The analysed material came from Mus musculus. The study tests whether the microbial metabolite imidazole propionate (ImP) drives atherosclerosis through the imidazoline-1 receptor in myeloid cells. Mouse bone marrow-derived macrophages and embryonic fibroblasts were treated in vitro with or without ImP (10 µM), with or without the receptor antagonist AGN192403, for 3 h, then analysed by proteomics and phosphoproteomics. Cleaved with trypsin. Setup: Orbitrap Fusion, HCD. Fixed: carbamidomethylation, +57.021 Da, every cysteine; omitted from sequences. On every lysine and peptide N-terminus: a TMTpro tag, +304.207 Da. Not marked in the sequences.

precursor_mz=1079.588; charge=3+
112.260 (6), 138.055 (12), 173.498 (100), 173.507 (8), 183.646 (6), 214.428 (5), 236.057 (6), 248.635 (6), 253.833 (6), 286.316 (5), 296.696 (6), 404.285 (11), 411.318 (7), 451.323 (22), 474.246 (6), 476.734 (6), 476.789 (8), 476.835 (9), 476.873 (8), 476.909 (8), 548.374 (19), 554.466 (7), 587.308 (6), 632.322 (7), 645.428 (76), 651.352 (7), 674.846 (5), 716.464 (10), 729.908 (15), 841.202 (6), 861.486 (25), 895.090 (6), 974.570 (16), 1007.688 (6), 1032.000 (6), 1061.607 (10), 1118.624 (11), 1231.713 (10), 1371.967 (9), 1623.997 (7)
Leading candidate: VCSPIISGLYQGAGAPGAGGFGAQAPPK [fairly high, 90%]
Modified residues: only the fixed ones
Calculated monoisotopic mass: 3235.7309 Da
Share of listed intensity explained: 45%
Backbone bonds with an ion: 12 of 27
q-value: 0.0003
Interpreted peaks:
112.260 6 ?
138.055 12 ?
173.498 100 ?
173.507 8 ?
183.646 6 ?
214.428 5 ?
236.057 6 ?
248.635 6 ?
253.833 6 ?
286.316 5 ?
296.696 6 ?
404.285 11 b1
411.318 7 ?
451.323 22 y1
474.246 6 ?
476.734 6 ?
476.789 8 ?
476.835 9 ?
476.873 8 ?
476.909 8 ?
548.374 19 y2
554.466 7 ?
587.308 6 ?
632.322 7 ?
645.428 76 y3
651.352 7 b3
674.846 5 ?
716.464 10 y4
729.908 15 y13++
841.202 6 ?
861.486 25 b5
895.090 6 ?
974.570 16 b6
1007.688 6 ?
1032.000 6 ?
1061.607 10 b7
1118.624 11 b8
1231.713 10 b9
1371.967 9 ?
1623.997 7 ?